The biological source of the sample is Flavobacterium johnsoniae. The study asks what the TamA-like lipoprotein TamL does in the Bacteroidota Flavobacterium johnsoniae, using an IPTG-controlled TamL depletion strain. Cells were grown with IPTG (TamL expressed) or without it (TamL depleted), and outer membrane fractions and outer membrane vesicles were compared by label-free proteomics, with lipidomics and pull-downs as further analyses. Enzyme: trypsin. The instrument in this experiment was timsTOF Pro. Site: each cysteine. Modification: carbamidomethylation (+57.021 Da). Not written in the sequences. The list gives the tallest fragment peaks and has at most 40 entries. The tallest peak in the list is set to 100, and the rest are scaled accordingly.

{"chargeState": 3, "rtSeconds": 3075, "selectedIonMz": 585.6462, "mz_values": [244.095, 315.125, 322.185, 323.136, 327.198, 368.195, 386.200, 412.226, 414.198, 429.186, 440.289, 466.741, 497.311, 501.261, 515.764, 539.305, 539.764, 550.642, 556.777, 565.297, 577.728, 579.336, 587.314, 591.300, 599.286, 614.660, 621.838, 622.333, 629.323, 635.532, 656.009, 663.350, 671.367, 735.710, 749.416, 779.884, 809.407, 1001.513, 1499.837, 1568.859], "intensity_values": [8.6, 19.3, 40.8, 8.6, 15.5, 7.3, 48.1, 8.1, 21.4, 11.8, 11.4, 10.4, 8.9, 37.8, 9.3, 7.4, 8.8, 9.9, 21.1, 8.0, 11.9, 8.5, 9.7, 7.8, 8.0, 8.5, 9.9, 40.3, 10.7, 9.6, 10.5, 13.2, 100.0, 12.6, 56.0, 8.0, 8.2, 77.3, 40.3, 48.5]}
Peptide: N(deam)AAGVVIQPNAKPGDFR, very high
Modified residues: deamidation on N1 | Chemical formula: C77H123N23O24 | Calculated monoisotopic mass: 1753.9111 Da | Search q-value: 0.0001 | Taxon: Flavobacterium johnsoniae | Residues the ladder does not order: N1-A2, P9-K12, P13-D15, F16-R17
Identified fragments:
y2: 322.185
y5: 591.300
y9: 1001.513
y9++: 501.261
y10++: 565.297
y11++: 621.838
y12++: 671.367
y14++: 749.416
y15: 1568.859
b4: 315.125
b5: 414.198
y10-NH3++: 556.777
b13-H2O++: 622.333
a5: 386.200
VVIQ internal: 440.289